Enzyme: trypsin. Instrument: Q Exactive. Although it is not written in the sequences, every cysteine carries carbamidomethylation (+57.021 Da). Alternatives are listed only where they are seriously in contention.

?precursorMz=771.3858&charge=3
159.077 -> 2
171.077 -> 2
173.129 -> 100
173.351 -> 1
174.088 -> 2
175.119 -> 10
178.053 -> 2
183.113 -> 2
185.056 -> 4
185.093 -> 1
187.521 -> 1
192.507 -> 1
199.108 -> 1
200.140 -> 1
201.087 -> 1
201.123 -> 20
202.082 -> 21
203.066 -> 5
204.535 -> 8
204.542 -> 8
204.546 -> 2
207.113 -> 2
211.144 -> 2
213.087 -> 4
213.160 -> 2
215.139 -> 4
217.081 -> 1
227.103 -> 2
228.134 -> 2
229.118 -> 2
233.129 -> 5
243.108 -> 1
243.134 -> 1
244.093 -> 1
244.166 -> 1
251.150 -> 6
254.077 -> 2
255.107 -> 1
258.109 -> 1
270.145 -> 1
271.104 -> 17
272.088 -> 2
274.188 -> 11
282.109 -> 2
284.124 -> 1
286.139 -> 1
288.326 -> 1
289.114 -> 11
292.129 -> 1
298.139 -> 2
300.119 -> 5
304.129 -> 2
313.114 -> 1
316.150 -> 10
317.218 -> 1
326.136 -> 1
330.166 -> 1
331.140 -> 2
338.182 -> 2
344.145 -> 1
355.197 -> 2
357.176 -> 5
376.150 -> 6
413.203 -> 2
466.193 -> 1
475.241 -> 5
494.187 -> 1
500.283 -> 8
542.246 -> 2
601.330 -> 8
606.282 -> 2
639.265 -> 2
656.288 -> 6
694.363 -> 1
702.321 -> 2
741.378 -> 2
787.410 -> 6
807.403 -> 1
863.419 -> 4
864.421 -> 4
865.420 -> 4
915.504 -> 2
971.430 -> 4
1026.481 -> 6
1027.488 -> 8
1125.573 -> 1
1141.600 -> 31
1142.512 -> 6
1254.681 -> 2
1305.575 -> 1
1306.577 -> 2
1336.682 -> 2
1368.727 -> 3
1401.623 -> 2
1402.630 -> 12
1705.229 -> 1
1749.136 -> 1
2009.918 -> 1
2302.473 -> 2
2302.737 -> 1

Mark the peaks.
175.12,y1 +R
274.19,y2 +V
500.28,y4 +PE
601.33,y5 +T
787.41,y6 +W
915.50,y7 +K
1141.60,y9 +PE
1254.68,y10 +I
1368.73,y11 +N
201.12,b2 +SI
316.15,b3 +D
183.11,b2-18
298.14,b3-18
173.13,a2
185.06,internal-DS-18
185.09,internal-SP
199.11,internal-TP
200.14,internal-NI-28
203.07,internal-DS
211.14,internal-IP
213.09,internal-PD
215.14,internal-LE-28
227.10,internal-PE
228.13,internal-NI
229.12,internal-ID
243.13,internal-LE
244.09,internal-EN
282.11,internal-DSP-18
300.12,internal-DSP
330.17,internal-SLE
355.20,internal-PEK
357.18,internal-LEN
413.20,internal-IDSP
542.25,internal-PDSLE
656.29,internal-PDSLEN

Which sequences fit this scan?
SIDSPDSLENIPEKWTPEVR [99%]

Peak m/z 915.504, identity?
That's y7 at m/z 915.504, in other words the last 7 residues (KWTPEVR), charge 1+.

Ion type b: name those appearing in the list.
b2 and b3.